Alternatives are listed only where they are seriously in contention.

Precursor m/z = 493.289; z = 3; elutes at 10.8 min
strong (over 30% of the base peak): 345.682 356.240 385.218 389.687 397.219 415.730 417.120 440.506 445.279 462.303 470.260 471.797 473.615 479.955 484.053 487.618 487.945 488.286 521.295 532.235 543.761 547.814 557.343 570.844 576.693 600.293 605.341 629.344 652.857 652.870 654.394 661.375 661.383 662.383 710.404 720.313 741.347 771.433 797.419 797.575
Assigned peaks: a3+ at 356.240, precursor-NH3+++ at 487.618, b4+ at 521.295, y9++ at 547.814, b10++ at 570.844, y5+ at 605.341, y11-NH3++ at 652.870, y11++ at 661.375
Hits:
  RQVHVPRGPLYR: 90%
Mods: none
Molecular formula: C66H108N24O15
Monoisotopic mass: 1476.8426 Da
Explained intensity: 26%
Cleavages seen: 5 of 11
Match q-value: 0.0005
Protein match: Immunoglobulin superfamily member 8 (Igsf8, Q8R366)
Order not shown by the fragments: Q2-V3, V5-R7, G8-L10, Y11-R12

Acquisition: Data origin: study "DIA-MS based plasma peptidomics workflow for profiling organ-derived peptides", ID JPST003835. In terms of species, the sample is from Mus musculus. Experimental condition: material: cerebellum; extract: endogenous peptide extract. Sample preparation did not include digestion with a protease. Recorded on timsTOF HT.